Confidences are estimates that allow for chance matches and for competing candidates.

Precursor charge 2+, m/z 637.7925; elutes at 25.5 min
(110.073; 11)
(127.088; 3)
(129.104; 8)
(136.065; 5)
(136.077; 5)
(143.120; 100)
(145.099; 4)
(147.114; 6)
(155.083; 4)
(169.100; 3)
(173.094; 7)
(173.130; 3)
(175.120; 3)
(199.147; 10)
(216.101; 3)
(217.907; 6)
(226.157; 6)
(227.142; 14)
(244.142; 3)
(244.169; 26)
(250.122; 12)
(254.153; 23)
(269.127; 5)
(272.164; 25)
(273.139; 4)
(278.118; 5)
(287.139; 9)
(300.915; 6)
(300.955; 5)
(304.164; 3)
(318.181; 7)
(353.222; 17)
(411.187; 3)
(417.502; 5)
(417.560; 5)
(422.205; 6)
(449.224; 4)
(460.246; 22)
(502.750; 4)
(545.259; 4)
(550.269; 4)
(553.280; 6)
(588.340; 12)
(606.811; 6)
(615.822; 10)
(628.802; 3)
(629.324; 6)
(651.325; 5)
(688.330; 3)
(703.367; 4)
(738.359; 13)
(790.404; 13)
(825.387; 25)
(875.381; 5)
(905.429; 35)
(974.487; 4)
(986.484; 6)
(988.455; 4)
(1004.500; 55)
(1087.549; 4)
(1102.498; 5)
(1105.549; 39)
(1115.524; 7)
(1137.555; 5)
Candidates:
* ATNYSSTTM(+57.02)NK: very weak
Measured neutral mass: 1273.570 Da
Peaks accounted for: 147.11: y1 | 449.22: y3 | 550.27: y4 | 651.33: y5 | 738.36: y6 | 825.39: y7 | 988.46: y8 | 1102.50: y9 | 173.09: b2 | 287.14: b3 | 129.10: y1-H2O | 155.08: b2-H2O | 269.13: b3-H2O | 145.10: a2 | 136.08: imm Y

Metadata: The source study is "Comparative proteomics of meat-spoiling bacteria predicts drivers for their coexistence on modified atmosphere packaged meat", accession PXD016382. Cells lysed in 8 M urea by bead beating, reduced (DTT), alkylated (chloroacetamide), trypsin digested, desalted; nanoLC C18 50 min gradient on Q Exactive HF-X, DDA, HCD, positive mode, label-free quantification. The sample: material: bacterial cells; medium: meat simulation medium; time: exponential growth phase. Cleaved with trypsin. The spectra come from Q Exactive HF-X, and fragmentation was by HCD.